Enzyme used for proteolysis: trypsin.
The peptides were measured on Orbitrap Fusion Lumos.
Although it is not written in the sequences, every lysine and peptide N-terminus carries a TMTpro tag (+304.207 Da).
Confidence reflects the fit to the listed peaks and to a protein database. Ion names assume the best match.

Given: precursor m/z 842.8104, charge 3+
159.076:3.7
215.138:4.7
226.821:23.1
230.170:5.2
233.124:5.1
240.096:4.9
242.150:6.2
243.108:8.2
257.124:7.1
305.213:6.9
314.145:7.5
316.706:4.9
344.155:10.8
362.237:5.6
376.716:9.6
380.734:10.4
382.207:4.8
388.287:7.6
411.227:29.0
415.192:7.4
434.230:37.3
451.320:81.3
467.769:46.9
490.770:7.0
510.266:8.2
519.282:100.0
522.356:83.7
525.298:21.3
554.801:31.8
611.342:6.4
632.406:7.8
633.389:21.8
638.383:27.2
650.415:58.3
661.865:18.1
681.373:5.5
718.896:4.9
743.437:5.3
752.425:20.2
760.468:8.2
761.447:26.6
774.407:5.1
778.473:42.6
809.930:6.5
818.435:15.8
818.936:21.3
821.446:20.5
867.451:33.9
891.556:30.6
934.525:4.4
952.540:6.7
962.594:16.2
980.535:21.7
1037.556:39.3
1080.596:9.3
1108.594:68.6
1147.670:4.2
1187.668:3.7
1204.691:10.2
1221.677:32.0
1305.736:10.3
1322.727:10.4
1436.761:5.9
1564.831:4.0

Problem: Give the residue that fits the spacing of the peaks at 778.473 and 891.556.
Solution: The interval measures 113.083 and matches leucine or isoleucine (L/I), residue mass 113.084.

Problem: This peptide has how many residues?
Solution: Length: 19 residues.

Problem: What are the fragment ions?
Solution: 159.076 is TG internal, 215.138 is LT internal, 242.150 is LQ internal, 243.108 is GGQ internal, 257.124 is QQ internal, 305.213 is cleaved tag, 314.145 is GGQA internal, 344.155 is TGGQ internal, 362.237 is b1, 451.320 is y1, 522.356 is y2, 525.298 is b2, 632.406 is y3-H2O, 633.389 is y3-NH3, 638.383 is b3, 650.415 is y3, 752.425 is b4, 761.447 is y4-NH3, 778.473 is y4, 867.451 is b5, 891.556 is y5, 952.540 is a6, 962.594 is y6, 980.535 is b6, 1037.556 is b7, 1080.596 is a8, 1108.594 is b8, 1147.670 is y8, 1187.668 is y9-NH3, 1204.691 is y9, 1221.677 is b9, 1305.736 is y10, 1322.727 is b10, 1436.761 is b12, 1564.831 is b13

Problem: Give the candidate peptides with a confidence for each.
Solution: GYINS[Formyl]LGALTGGQALQQAK
Assignment confidence: 0.90

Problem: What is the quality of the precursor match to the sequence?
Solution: The error is -0.2 ppm, given a calculated m/z of 842.8106.

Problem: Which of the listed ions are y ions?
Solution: y1, y2, y3, y4, y5, y6, y8, y9 and y10.